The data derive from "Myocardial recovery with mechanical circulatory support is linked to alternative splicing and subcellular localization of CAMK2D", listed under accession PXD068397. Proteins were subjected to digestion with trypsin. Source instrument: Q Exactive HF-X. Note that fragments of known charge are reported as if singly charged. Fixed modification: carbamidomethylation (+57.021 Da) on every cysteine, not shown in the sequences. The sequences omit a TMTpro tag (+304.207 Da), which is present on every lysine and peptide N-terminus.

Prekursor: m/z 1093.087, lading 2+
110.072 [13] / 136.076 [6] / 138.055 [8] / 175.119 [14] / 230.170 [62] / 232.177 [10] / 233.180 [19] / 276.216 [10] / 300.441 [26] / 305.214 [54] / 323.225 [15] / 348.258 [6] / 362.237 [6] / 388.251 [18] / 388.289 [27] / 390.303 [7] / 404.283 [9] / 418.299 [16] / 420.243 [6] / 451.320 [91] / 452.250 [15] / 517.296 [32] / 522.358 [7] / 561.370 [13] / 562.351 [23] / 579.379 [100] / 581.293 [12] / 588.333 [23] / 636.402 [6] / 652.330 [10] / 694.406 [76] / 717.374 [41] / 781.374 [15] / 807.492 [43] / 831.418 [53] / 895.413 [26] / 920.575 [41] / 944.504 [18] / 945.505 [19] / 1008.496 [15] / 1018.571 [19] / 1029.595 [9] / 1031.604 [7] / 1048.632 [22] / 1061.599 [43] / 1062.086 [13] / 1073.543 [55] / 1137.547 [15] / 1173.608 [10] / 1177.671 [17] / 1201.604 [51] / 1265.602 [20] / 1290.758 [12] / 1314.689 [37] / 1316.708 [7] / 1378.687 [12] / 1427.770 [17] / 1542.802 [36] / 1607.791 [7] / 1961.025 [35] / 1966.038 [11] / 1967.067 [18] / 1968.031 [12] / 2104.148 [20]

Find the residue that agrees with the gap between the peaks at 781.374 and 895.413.
Taking the difference yields 114.039, in agreement with asparagine (N), residue mass 114.043.

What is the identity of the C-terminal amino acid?
Residue: lysine (K).

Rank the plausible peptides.
M[Oxidation]EAENLEQLIDQK
Confidence: high, 99%

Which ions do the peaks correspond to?
305.214 is cleaved tag, 451.320 is y1, 452.250 is b1, 517.296 is b2-CH4SO, 561.370 is y2-H2O, 562.351 is y2-NH3, 579.379 is y2, 581.293 is b2, 588.333 is b3-CH4SO, 652.330 is b3, 694.406 is y3, 717.374 is b4-CH4SO, 781.374 is b4, 807.492 is y4, 831.418 is b5-CH4SO, 895.413 is b5, 920.575 is y5, 944.504 is b6-CH4SO, 945.505 is b6-CH4SO+i, 1008.496 is b6, 1031.604 is y6-NH3, 1048.632 is y6, 1073.543 is b7-CH4SO, 1137.547 is b7, 1177.671 is y7, 1201.604 is b8-CH4SO, 1265.602 is b8, 1290.758 is y8, 1314.689 is b9-CH4SO, 1378.687 is b9, 1427.770 is b10-CH4SO, 1542.802 is b11-CH4SO

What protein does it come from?
Laminin subunit gamma-1 (LAMC1, P11047), residues 1291 to 1303.

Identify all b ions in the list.
b1, b2, b3, b4, b5, b6, b7, b8 and b9.

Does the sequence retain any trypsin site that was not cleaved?
No.

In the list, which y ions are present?
y1, y2, y3, y4, y5, y6, y7 and y8.